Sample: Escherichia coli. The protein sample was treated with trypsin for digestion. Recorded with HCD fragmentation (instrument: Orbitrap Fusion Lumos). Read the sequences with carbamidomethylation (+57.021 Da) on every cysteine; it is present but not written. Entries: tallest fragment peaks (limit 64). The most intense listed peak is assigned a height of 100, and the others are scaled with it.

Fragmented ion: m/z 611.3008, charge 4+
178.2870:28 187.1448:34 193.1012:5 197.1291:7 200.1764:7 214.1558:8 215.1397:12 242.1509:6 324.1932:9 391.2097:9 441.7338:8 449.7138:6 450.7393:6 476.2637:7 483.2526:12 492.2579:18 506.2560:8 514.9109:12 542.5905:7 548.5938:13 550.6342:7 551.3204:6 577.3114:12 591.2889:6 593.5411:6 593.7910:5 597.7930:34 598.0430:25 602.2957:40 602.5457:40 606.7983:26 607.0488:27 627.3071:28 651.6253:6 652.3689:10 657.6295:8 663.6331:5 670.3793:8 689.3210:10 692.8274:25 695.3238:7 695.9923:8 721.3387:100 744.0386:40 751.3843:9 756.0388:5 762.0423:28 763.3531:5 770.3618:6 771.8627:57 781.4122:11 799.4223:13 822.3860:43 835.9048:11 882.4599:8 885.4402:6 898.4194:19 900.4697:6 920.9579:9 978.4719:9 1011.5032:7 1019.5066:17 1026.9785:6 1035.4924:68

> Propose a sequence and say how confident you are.
* QIVLDTETTGMNQIGAHYEGHK 99%

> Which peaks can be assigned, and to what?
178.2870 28 ?
187.1448 34 ?
193.1012 5 ?
197.1291 7 ?
200.1764 7 ?
214.1558 8 a2
215.1397 12 ?
242.1509 6 b2
324.1932 9 b3-NH3
391.2097 9 ?
441.7338 8 ?
449.7138 6 y8^2
450.7393 6 ?
476.2637 7 ?
483.2526 12 ?
492.2579 18 ?
506.2560 8 y9^2
514.9109 12 y14^3
542.5905 7 ?
548.5938 13 y15^3
550.6342 7 ?
551.3204 6 b5-H2O
577.3114 12 ?
591.2889 6 ?
593.5411 6 ?
593.7910 5 ?
597.7930 34 ?
598.0430 25 ?
602.2957 40 ?
602.5457 40 ?
606.7983 26 prec-H2O^4
607.0488 27 prec-NH3^4
627.3071 28 y11^2
651.6253 6 ?
652.3689 10 b6-H2O
657.6295 8 ?
663.6331 5 y18^3
670.3793 8 b6
689.3210 10 ?
692.8274 25 y12^2
695.3238 7 ?
695.9923 8 ?
721.3387 100 y13^2
744.0386 40 ?
751.3843 9 ?
756.0388 5 ?
762.0423 28 ?
763.3531 5 y14-NH3^2
770.3618 6 y6
771.8627 57 y14^2
781.4122 11 b7-H2O
799.4223 13 b7
822.3860 43 y15^2
835.9048 11 ?
882.4599 8 b8-H2O
885.4402 6 ?
898.4194 19 y8
900.4697 6 b8
920.9579 9 ?
978.4719 9 b18-NH3^2
1011.5032 7 y9
1019.5066 17 ?
1026.9785 6 ?
1035.4924 68 ?

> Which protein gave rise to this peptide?
DNA polymerase III subunit epsilon (dnaQ, P03007), residues 8 to 29.

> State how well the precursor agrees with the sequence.
Theory gives m/z 611.2984; the error is then +3.9 ppm.